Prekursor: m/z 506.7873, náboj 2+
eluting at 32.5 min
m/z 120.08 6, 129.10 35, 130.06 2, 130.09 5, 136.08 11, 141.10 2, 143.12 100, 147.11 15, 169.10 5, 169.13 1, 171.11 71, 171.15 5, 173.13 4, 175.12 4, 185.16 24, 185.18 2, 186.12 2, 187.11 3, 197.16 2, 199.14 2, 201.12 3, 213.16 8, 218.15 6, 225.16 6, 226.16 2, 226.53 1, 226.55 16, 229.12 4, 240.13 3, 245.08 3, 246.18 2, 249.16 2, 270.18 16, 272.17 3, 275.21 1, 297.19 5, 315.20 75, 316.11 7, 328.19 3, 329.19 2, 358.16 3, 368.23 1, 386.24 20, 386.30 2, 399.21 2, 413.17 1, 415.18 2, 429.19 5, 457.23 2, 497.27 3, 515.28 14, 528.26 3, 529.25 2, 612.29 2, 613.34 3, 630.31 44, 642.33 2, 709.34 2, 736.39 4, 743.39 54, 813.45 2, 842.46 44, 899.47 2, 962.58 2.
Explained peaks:
  147.11 y1
  218.15 y2
  315.20 y3
  386.24 y4
  515.28 y5
  630.31 y6
  743.39 y7
  842.46 y8
  171.11 b2
  270.18 b3
  129.10 y1-H2O
  130.09 y1-NH3
  201.12 y2-NH3
  297.19 y3-H2O
  368.23 y4-H2O
  497.27 y5-H2O
  612.29 y6-H2O
  143.12 a2
  141.10 int(AP-CO)
  169.10 int(AP)
  171.15 int(VV-CO)
  185.16 int(VL-CO)
  199.14 int(VV)
  213.16 int(VL)
  229.12 int(LD)
  240.13 int(APA)
  245.08 int(DE)
  316.11 int(DEA)
  328.19 int(VLD)
  358.16 int(LDE)
  413.17 int(DEAP)
  429.19 int(LDEA)
  457.23 int(VLDE)
What it could be:
- AVVLDEAPAK (confidence 0.99)
Error: -0.0 ppm
Intensity explained: 86%
Cleavages seen: 8 of 9
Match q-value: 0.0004
Protein match: Amino acid ABC transporter substrate-binding protein, PAAT family (Ferpe_1208, H9UCQ3)
Position in protein: 183-192
Precursor neutral mass: 1011.560 Da
Order not fixed by the main ion series: A1-V2

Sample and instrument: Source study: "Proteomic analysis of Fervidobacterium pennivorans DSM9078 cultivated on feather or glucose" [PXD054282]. Sample origin: Fervidobacterium pennivorans DSM 9078. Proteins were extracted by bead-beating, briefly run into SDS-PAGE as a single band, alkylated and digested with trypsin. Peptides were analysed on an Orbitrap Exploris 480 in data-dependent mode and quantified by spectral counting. Conditions of this sample: strain: DSM 9078; genome: CP003260. Proteins were digested with trypsin. Data were collected on Orbitrap Exploris 480.